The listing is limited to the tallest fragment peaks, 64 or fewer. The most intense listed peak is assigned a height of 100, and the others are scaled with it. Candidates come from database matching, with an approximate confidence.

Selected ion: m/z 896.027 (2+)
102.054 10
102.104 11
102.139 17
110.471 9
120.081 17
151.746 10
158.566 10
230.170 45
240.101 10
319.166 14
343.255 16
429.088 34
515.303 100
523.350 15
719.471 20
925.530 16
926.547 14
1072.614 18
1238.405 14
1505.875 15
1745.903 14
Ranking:
- (+229.16)-LGDPLEAFPVFK(+229.16) - very likely, 90%
Elemental formula: C81[13C]8H137N15[15N]2O21
Calculated mass: 1790.0384 Da
Matched intensity: 57%
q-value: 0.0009
Species: Rattus norvegicus
Order taken from the database: G2-D3, P4-A7, P9-V10, F11-K12
What each peak is: 523.350 (y(2)); 719.471 (y(4)); 343.255 (b(1)); 515.303 (b(3)); 925.530 (b(7)); 1072.614 (b(8)); 120.081 (F immonium); 230.170 (tag ion)

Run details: The sample was prepared from Rattus norvegicus. Recorded for this sample: strain: INS-1E; material: cell lysate; medium: Krebs-Ringer bicarbonate HEPES buffer; multiplexed conditions: high glucose 16.7 mM and low glucose 2.5 mM at 5, 30 and 60 min. Protease used: trypsin. Data were collected on LTQ Orbitrap Elite.